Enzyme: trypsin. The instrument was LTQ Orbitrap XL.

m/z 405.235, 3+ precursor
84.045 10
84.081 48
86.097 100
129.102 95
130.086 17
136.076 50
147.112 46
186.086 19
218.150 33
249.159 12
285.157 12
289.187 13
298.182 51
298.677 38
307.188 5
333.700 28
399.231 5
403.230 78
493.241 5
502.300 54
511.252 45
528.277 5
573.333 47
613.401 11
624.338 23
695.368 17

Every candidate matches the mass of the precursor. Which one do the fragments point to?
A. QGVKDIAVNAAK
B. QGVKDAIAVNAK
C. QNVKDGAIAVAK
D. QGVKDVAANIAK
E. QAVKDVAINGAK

It is A, QGVKDIAVNAAK. Matching b and y ions: 9 for A, 6 for B, 2 for C, 5 for D and 4 for E.

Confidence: firm
Peak annotations: imm Q-NH3 84.045, imm K-NH3 84.081, imm L/I 86.097, y1-H2O 129.102, y1-NH3 130.086, y1 147.112, b2 186.086, y2 218.150, b3 285.157, y3 289.187, prec-H2O+++ 399.231, y4 403.230, y5 502.300, b5-NH3 511.252, b5 528.277, y6 573.333, b6-NH3 624.338, b7-NH3 695.368